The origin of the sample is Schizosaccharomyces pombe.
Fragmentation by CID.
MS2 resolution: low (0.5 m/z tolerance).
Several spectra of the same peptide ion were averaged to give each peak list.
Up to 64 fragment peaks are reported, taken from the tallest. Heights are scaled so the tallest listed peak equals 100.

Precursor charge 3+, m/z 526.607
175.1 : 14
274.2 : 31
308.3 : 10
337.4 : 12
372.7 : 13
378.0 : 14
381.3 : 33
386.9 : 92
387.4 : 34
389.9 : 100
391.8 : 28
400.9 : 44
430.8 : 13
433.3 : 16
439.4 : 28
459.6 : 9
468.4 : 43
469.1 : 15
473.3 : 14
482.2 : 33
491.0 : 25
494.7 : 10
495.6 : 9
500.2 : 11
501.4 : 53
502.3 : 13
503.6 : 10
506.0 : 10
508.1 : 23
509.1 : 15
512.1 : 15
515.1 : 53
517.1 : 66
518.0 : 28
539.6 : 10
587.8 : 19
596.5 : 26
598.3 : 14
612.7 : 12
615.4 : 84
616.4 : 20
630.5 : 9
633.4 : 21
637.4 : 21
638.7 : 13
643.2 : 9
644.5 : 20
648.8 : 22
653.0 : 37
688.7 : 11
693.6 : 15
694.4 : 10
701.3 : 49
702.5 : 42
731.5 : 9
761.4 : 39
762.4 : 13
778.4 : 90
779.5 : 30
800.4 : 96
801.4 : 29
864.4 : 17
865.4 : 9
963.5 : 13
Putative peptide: YTHDALVYNNLVR
ID confidence: 99%
Alternative assignments: none found
PTMs: none | Calculated mass: 1576.7998 Da | Backbone bonds with an ion: 8 of 12 | Protein match: Fatty acid synthase subunit alpha (fas2, Q10289) | Protein's organism: Schizosaccharomyces pombe | Order not shown by the fragments: Y1-D4, A5-L6
Ion assignments:
175.1 : 14 "y1"
274.2 : 31 "y2"
308.3 : 10 "y5++"
337.4 : 12 "none"
372.7 : 13 "none"
378.0 : 14 "none"
381.3 : 33 "none"
386.9 : 92 "none"
387.4 : 34 "y3"
389.9 : 100 "y6++"
391.8 : 28 "b7-H2O++"
400.9 : 44 "b7++"
430.8 : 13 "none"
433.3 : 16 "none"
439.4 : 28 "y7++"
459.6 : 9 "none"
468.4 : 43 "none"
469.1 : 15 "none"
473.3 : 14 "b8-H2O++"
482.2 : 33 "b8++"
491.0 : 25 "none"
494.7 : 10 "none"
495.6 : 9 "none"
500.2 : 11 "none"
501.4 : 53 "y4"
502.3 : 13 "y4 iso1"
503.6 : 10 "none"
506.0 : 10 "none"
508.1 : 23 "none"
509.1 : 15 "none"
512.1 : 15 "none"
515.1 : 53 "none"
517.1 : 66 "b4"
518.0 : 28 "b4 iso1"
539.6 : 10 "b9++"
587.8 : 19 "none"
596.5 : 26 "b10++"
598.3 : 14 "y5-NH3"
612.7 : 12 "none"
615.4 : 84 "y5"
616.4 : 20 "y5 iso1"
630.5 : 9 "none"
633.4 : 21 "none"
637.4 : 21 "none"
638.7 : 13 "none"
643.2 : 9 "none"
644.5 : 20 "none"
648.8 : 22 "none"
653.0 : 37 "b11++"
688.7 : 11 "none"
693.6 : 15 "none"
694.4 : 10 "none"
701.3 : 49 "b6"
702.5 : 42 "none"
731.5 : 9 "none"
761.4 : 39 "none"
762.4 : 13 "none"
778.4 : 90 "y6"
779.5 : 30 "y6 iso1"
800.4 : 96 "b7"
801.4 : 29 "b7 iso1"
864.4 : 17 "none"
865.4 : 9 "none"
963.5 : 13 "b8"